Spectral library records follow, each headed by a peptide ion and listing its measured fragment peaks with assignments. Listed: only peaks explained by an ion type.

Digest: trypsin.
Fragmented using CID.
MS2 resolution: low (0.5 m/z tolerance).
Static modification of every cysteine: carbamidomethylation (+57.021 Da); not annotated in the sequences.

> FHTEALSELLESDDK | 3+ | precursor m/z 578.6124
> 377.1 | 24 = y3
> 458.3 | 15 = b8^2
> 464.2 | 57 = y4
> 465.1 | 14 = y4 13C
> 474.9 | 15 = y8^2
> 514.9 | 92 = b9^2
> 518.3 | 12 = y9^2
> 571.1 | 76 = b10^2
> 593.3 | 100 = y5
> 594.2 | 28 = y5 13C
> 635.9 | 75 = b11^2
> 679.5 | 53 = b12^2
> 699.3 | 24 = b6
> 700.2 | 13 = b6 13C
> 706.3 | 48 = y6
> 707.2 | 15 = y6 13C
> 794.5 | 31 = b14^2
> 819.3 | 13 = y7
> 915.4 | 25 = b8
> 1028.4 | 21 = b9
Confidence in the match: 0.99

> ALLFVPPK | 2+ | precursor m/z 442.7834
> 157.1 | 18 = a2
> 185.1 | 37 = b2
> 244.2 | 4 = y2
> 298.2 | 23 = b3
> 341.2 | 64 = y3
> 350.8 | 28 = y6^2
> 407.4 | 13 = y7^2
> 417.2 | 5 = a4
> 516.3 | 15 = a5
> 544.3 | 58 = b5
> 545.3 | 14 = b5 13C
> 587.3 | 53 = y5
> 588.3 | 14 = y5 13C
> 641.3 | 4 = b6
> 700.4 | 100 = y6
> 701.4 | 35 = y6 13C
> 738.4 | 3 = b7
Confidence in the match: 0.98

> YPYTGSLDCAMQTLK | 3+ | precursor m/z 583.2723
> 426.3 | 25 = y7^2
> 483.9 | 46 = y8^2
> 489.3 | 34 = y4
> 525.3 | 15 = b4
> 565.0 | 100 = b10^2
> 620.3 | 50 = y5
> 621.3 | 24 = y5 13C
> 630.3 | 19 = b11^2
> 691.4 | 29 = y6
> 744.6 | 31 = y13^2 or b13^2
> 782.4 | 15 = b7
> 897.3 | 19 = b8
Confidence in the match: 0.99

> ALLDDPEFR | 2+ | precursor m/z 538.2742
> 185.0 | 21 = b2
> 298.1 | 13 = b3
> 322.2 | 7 = y2
> 413.3 | 11 = b4
> 446.2 | 70 = y7^2
> 528.1 | 24 = b5
> 529.0 | 43 = prec-18^2
> 548.2 | 34 = y4
> 549.2 | 5 = y4 13C
> 663.3 | 27 = y5
> 664.3 | 7 = y5 13C
> 754.3 | 6 = b7
> 778.3 | 61 = y6
> 779.3 | 16 = y6 13C
> 891.4 | 100 = y7
> 892.3 | 33 = y7 13C
> 901.4 | 6 = b8
Confidence in the match: 0.99